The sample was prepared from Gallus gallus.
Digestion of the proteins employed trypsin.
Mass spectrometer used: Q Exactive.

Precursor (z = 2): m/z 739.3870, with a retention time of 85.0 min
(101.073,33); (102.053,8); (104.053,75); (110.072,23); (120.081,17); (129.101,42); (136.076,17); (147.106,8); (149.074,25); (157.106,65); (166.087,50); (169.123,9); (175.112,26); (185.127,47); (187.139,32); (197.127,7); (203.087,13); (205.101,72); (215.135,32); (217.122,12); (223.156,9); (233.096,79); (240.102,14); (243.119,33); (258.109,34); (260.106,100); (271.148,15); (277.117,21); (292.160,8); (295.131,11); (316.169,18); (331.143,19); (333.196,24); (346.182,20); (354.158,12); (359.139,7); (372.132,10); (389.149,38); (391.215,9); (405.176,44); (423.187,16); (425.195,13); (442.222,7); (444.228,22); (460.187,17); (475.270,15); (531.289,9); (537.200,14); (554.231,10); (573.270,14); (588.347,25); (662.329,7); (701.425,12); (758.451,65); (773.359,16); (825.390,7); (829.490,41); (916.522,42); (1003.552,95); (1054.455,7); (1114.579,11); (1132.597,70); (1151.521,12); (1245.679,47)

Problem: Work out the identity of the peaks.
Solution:
mz,ion
104.053,immonium M
205.101,a2
233.096,b2
346.182,b3
588.347,y5
701.425,y6
758.451,y7
829.490,y8
916.522,y9
1003.552,y10
1114.579,y11-H2O
1132.597,y11
1245.679,y12

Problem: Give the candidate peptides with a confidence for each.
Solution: TMLESSAGLIQTAR, probability 99%

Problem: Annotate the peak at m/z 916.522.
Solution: m/z 916.522 is assigned as y9, that is, the last 9 residues (SAGLIQTAR), charge 1+.

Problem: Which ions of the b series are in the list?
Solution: b2 and b3.

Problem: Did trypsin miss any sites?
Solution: Missed cleavages: none.